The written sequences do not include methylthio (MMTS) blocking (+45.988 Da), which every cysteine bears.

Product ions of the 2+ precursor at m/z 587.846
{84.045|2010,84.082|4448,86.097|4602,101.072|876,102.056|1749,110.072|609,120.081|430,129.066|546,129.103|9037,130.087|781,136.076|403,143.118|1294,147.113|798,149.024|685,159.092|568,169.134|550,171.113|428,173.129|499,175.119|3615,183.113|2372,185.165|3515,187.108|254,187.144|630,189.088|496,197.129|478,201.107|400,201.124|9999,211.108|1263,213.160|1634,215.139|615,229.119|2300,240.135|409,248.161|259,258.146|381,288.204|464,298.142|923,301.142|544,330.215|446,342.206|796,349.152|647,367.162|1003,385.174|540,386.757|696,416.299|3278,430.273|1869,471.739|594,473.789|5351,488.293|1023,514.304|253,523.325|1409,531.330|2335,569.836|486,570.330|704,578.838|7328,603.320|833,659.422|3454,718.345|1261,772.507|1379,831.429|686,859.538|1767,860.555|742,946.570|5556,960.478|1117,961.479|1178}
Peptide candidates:
- EVSSLKN[+0.9840]KLR (0.99)
Mods: deamidation on N7 | Molecular formula: C50H91N15O17 | Backbone bonds with an ion: 9 of 9
Identified fragments:
imm(E-H2O)	84.045
imm(K-NH3)	84.082
imm(L/I)	86.097
a(1)	102.056
y(1)	175.119
internal VS	187.108
a(2)	201.124
b(2)-H2O	211.108
b(2)	229.119
y(2)	288.204
b(3)-H2O	298.142
y(5)++	330.215
b(4)-H2O	385.174
y(6)++	386.757
y(3)	416.299
y(7)++	430.273
y(8)++	473.789
y(4)-NH3	514.304
y(9)++	523.325
y(4)	531.330
prec-H2O++	578.838
y(5)	659.422
y(6)	772.507
y(7)	859.538
y(8)	946.570

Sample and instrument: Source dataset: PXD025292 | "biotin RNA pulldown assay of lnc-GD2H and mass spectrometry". Source organism: Mus musculus. The study asks which proteins bind the long non-coding RNA lnc-GD2H in mouse C2C12 myoblasts. Biotinylated lnc-GD2H RNA made by in vitro transcription was incubated with C2C12 protein extract and pulled down with streptavidin beads. A gel band differing from the antisense control was excised for MS identification. The sample: strain: C2C12; material: myoblast cell protein extract; treatment: biotinylated lnc-GD2H RNA pulldown; extract: streptavidin RNA pulldown, excised gel band. The peptides come from proteins digested with trypsin. Instrument used: Q Exactive.